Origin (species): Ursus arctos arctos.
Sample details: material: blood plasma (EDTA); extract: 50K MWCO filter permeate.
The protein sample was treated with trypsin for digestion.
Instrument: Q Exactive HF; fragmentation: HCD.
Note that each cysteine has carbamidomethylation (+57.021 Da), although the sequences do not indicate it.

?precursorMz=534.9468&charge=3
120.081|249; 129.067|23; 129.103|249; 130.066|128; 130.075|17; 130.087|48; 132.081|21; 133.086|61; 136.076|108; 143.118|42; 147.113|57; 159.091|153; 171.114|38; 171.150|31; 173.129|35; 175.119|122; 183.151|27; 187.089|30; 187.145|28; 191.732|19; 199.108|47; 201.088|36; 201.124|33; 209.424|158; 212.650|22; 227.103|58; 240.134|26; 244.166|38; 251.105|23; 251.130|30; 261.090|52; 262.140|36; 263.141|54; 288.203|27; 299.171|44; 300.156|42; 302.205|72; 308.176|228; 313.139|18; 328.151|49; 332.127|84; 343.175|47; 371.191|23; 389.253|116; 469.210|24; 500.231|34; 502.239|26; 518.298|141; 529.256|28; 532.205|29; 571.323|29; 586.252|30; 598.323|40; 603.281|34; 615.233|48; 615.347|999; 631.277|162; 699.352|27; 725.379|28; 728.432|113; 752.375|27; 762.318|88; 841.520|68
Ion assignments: 175.119 y1 +R, 288.203 y2 +L, 389.253 y3 +T, 518.298 y4 +E, 615.347 y5 +P, 308.176 y5²⁺, 728.432 y6 +L, 841.520 y7 +L, 261.090 b2 +ME, 332.127 b3 +A, 631.277 b6 +VEA, 762.318 b7 +M, 598.323 y5-NH3, 299.171 y5-H2O²⁺, 603.281 a6, 143.118 internal AV-CO, 171.114 internal AV, 199.108 internal PE-CO, 201.088 internal EA, 227.103 internal PE, 300.156 internal EAV, 328.151 internal PET, 371.191 internal AVEA
Putative IDs:
#1 MEAVEAMLLPETLR, probability 99%
Modifications: none
Order not shown by the fragments: M1-E2, V4-A6